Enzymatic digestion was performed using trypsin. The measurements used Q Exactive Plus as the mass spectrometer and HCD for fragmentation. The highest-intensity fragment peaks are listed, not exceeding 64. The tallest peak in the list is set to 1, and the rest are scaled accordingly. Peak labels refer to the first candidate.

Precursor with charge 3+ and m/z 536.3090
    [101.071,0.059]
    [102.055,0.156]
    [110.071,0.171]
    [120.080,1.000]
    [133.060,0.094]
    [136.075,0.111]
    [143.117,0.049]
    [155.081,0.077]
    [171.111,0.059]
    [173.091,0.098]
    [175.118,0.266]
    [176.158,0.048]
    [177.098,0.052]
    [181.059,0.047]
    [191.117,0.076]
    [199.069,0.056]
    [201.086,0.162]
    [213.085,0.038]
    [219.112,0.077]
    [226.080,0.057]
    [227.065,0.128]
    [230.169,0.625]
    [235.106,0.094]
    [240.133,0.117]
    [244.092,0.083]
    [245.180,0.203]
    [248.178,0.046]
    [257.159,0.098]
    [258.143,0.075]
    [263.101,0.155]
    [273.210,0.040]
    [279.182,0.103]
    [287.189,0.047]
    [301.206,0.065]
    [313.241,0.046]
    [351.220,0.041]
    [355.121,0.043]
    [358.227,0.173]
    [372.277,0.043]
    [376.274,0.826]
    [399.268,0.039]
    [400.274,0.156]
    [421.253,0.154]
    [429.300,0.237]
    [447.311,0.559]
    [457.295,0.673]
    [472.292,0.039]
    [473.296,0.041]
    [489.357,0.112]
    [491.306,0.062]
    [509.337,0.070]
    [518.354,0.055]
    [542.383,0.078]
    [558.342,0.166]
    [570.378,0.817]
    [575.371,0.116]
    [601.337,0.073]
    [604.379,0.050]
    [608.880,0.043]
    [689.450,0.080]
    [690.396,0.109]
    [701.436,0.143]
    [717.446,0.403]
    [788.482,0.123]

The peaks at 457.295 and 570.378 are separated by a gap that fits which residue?
The gap is 113.083, which matches leucine or isoleucine (L/I), residue mass 113.084.

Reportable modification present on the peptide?
Yes, list a TMT 6/10/11-plex tag on the N-terminus and a TMT 6/10/11-plex tag on K11.

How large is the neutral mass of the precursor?
Take the m/z, subtract 1.00728, multiply what remains by 3, and you get 1605.905 Da.

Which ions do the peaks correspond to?
ion	m/z
Imm-Q	101.071
Imm-E	102.055
Imm-F	120.080
int AE-CO	173.091
int FA-CO	191.117
int AE	201.086
int FA	219.112
cleaved tag	230.169
int DQ	244.092
a1	273.210
b1	301.206
b2	358.227
y1	376.274
a3	429.300
y2	447.311
b3	457.295
a4	542.383
y3-NH3	558.342
b4	570.378
y3	575.371
a5	689.450
y4	690.396
b5	717.446
b6	788.482

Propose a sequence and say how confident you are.
[TMT6plex]-AGVLFAEDQAK[TMT6plex] - almost certain